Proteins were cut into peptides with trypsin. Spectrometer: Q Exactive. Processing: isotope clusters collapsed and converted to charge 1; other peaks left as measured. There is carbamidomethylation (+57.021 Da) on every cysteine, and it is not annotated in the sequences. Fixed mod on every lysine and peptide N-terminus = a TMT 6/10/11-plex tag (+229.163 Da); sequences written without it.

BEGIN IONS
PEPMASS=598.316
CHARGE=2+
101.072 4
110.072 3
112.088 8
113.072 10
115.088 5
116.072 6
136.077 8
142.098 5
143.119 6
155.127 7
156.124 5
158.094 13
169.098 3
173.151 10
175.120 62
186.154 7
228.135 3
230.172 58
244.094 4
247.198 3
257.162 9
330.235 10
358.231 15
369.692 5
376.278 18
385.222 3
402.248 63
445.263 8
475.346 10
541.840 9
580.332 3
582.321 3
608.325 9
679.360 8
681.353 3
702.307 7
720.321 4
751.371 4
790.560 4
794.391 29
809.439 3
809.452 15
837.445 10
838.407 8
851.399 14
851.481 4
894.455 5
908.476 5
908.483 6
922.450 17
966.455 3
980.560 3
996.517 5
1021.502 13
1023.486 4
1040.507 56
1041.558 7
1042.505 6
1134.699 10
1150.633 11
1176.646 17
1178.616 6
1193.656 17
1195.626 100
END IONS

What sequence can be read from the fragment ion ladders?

The precursor at m/z 598.316, charge 2+, has a neutral mass of 1194.617 Da.

y ions: C-terminus first, starting mass water plus a proton (19.018):
y1 175.120: +156.102 = R
y(n) 402.248: +227.128 = tentatively A + R, or L/I + N, or Q + V, order unknown
y(n) 751.371: +349.123 = tentatively W + Y, order unknown
y(n) 838.407: +87.036 = S
Last y ion to MH+: 357.22 = Q with the terminal +229.16

b ladder (N-terminus first), start = proton (1.007):
b1 358.231: +357.224 = Q with the terminal +229.16
b2 445.263: +87.032 = S
b3 608.325: +163.062 = Y
b4 679.360: +71.035 = A
b5 794.391: +115.031 = D
b6 851.399: +57.008 = G
b7 922.450: +71.051 = A
b8 1021.502: +99.052 = V
Last b -> MH+ - H2O (whole peptide): 156.11 = R

The matched peptide is QSYADGAVR, calculated mass 1194.620 Da.

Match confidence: 99%
Marked peaks: 1195.626 is precursor; 402.248 is y4; 175.120 is y1; 230.172 is tag ion; 794.391 is b5; 922.450 is b7; 358.231 is b1; 851.399 is b6; 158.094 is y1-17; 1021.502 is b8; 330.235 is a1; 608.325 is b3; 257.162 is y2-17; 112.088 is imm. R-17; 445.263 is b2; 136.077 is imm. Y; 838.407 is y8; 679.360 is b4; 894.455 is a7; 244.094 is internal ADG; 751.371 is y7; 101.072 is imm. Q; 580.332 is a3; 228.135 is internal GAV; 385.222 is y4-17